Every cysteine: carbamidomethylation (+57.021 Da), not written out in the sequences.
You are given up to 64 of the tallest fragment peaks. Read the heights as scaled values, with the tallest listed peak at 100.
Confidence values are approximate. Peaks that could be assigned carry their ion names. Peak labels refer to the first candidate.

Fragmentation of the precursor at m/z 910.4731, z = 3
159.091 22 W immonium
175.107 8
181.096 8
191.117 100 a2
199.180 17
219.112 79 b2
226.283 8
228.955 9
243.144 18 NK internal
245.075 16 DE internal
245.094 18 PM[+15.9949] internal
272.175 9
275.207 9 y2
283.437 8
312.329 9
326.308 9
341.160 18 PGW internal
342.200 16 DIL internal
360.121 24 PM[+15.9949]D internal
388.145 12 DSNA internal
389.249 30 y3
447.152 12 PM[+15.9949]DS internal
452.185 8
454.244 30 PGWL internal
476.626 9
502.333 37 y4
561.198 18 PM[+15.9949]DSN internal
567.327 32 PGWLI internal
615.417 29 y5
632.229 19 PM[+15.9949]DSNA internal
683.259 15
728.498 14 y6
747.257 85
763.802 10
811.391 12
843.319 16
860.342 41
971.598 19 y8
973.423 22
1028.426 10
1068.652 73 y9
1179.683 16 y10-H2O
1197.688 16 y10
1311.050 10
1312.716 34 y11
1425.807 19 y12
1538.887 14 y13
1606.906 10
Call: AFLPM[+15.9949]DSNADILLDEPGWLIINKK
Estimated probability: 99%
Other possibilities: none close
Modified residues: oxidation on M5; Elemental formula: C125H197N29O37S; Theoretical neutral mass: 2728.4146 Da; Error: -6.3 ppm; Bond coverage: 12 of 23; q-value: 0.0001; Species: Flavobacterium johnsoniae

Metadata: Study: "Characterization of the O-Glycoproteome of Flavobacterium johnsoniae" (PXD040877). The sample is from Flavobacterium johnsoniae UW101. Experimental condition: strain: UW101; material: soluble fraction; extract: SDS-PAGE gel bands, trypsin digest. Enzymatic digestion was performed using trypsin. For these measurements the instrument was Orbitrap Fusion Lumos.